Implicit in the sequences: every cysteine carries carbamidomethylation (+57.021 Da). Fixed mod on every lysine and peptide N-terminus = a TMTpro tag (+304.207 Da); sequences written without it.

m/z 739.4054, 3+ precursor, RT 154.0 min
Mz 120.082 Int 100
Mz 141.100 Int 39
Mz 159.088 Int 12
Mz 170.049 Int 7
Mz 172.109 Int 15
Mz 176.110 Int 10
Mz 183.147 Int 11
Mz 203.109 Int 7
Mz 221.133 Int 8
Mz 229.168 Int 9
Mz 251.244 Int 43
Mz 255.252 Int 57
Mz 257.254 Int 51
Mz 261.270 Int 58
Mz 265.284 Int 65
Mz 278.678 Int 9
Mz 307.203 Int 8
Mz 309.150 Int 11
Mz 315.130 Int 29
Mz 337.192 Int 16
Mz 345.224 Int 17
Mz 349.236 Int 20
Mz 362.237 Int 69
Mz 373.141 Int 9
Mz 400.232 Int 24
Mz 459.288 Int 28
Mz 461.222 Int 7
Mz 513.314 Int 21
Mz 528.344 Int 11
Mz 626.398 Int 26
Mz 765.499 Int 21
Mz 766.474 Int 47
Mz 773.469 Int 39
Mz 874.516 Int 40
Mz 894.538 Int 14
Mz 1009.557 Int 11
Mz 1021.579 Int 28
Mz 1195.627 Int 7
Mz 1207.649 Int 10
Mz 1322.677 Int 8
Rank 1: GPPPIQDGEFTFLLPAGR
Confidence: high
Modified residues: only the fixed ones; Chemical formula: C97[13C]7H159N23[15N]2O28; Calculated mass: 2215.1962 Da; Intensity explained: 47%; Backbone bonds with an ion: 11 of 17; Specificity: one end was not made by the enzyme; Residues the ladder does not order: P3-I5, G8-E9, P15-R18
Assignments:
* 120.08 = Imm-F
* 362.24 = b1
* 766.47 = b5
* 874.52 = y8
* 773.47 = y7
* 459.29 = b2
* 1021.58 = y9
* 626.40 = y6
* 400.23 = y4
* 513.31 = y5
* 894.54 = b6
* 1009.56 = b7
* 528.34 = a3
* 1207.65 = y11
* 1322.68 = y12
* 1195.63 = b9

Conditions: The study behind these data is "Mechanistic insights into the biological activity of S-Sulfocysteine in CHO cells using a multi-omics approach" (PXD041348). This sample is of Cricetulus griseus origin. enzyme=trypsin. Acquired on timsTOF Pro.